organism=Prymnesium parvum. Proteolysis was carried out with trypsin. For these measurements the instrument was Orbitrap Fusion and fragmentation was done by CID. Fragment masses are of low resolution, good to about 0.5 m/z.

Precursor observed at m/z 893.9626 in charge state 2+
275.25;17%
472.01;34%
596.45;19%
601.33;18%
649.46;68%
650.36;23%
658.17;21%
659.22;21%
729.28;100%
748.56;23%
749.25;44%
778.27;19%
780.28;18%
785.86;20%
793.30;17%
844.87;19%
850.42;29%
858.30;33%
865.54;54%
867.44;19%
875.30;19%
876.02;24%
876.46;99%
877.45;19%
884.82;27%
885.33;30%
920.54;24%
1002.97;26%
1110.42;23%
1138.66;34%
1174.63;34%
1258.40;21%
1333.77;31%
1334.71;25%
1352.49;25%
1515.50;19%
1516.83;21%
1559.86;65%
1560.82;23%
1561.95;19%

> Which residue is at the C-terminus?
R = arginine.

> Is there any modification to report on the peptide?
Modified: yes (carbamidomethylation on C6).

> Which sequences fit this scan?
ARPAGC[Carbamidomethyl]PLVSETLYPR
ID confidence: 99%
Other contenders: none in contention

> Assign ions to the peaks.
649.46 is y5, 865.54 is y7, 1174.63 is y10, 1559.86 is y14, 858.30 is y15++, 1138.66 is b11, 596.45 is b6-NH3, 1334.71 is y11 or b13-H2O, 885.33 is precursor-H2O++, 650.36 is y5 13C, 1560.82 is y14 13C

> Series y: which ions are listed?
y5, y7, y10, y14 and y15.